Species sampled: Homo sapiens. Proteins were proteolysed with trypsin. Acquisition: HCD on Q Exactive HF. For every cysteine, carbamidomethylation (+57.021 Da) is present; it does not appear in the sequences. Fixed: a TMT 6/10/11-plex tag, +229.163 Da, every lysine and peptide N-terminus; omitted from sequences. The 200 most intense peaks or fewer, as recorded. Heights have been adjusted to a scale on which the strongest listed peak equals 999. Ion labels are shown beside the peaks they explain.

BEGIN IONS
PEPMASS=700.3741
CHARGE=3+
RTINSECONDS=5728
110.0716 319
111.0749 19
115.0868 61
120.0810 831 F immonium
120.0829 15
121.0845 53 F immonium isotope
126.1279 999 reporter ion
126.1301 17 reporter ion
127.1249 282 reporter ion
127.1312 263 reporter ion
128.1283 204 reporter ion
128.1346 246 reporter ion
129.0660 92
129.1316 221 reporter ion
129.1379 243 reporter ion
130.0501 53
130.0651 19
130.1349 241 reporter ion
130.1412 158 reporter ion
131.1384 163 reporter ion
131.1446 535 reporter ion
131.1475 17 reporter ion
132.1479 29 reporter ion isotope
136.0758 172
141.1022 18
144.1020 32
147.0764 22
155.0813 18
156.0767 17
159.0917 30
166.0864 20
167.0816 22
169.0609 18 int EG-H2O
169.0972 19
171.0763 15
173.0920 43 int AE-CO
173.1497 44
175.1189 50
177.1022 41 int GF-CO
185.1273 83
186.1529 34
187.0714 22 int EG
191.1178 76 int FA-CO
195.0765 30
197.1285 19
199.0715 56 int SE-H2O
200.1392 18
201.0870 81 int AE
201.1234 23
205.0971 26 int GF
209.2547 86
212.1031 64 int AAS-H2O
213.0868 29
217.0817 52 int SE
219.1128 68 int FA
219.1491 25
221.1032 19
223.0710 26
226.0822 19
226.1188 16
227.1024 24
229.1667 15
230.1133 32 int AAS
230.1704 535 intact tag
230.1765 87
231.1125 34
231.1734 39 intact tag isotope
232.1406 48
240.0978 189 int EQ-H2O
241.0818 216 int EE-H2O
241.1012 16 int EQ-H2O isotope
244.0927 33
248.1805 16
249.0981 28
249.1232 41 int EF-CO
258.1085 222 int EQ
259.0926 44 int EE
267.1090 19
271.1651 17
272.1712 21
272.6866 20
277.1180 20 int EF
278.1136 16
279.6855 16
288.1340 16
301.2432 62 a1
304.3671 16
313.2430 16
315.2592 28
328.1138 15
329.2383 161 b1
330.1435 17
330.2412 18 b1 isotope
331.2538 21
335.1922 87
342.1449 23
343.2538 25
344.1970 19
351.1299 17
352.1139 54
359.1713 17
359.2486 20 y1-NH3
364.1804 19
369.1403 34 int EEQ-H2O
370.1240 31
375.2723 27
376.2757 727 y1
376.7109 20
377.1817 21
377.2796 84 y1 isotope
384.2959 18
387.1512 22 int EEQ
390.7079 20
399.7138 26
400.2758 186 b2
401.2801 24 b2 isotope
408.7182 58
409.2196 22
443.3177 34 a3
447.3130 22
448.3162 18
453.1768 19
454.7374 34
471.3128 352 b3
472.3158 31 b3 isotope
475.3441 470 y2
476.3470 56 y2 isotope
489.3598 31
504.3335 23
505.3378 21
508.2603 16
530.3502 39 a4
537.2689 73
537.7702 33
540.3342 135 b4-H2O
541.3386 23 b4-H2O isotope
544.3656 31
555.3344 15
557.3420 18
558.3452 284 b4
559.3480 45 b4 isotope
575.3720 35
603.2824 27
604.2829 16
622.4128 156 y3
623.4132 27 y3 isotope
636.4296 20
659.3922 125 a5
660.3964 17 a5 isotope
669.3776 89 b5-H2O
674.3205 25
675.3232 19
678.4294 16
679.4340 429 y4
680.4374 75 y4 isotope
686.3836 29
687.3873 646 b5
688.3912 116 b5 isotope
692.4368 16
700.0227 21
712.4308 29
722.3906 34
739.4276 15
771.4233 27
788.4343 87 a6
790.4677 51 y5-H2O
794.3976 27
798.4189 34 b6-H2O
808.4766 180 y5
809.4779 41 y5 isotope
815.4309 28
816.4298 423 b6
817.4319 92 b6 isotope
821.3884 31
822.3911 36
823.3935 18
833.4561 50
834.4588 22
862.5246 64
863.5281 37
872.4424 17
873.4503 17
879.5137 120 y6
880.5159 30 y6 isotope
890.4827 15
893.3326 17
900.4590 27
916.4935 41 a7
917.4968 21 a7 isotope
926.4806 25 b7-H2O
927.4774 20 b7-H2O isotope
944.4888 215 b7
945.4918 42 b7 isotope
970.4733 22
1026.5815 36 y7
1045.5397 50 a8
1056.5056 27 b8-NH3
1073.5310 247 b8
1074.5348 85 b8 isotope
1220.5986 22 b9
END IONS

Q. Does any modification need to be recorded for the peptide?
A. No.

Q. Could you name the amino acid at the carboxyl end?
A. Residue: lysine (K).

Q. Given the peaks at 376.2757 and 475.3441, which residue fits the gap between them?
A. It works out to 99.0684, which fits valine (V) (residue mass 99.0684).

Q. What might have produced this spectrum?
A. VAASEEQEFAEGFVK
Confidence: 99%

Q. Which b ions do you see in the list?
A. b1, b2, b3, b4, b5, b6, b7, b8 and b9.

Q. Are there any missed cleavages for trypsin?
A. None present.

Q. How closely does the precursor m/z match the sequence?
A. Theoretical m/z = 700.3736, thus error = +0.8 ppm.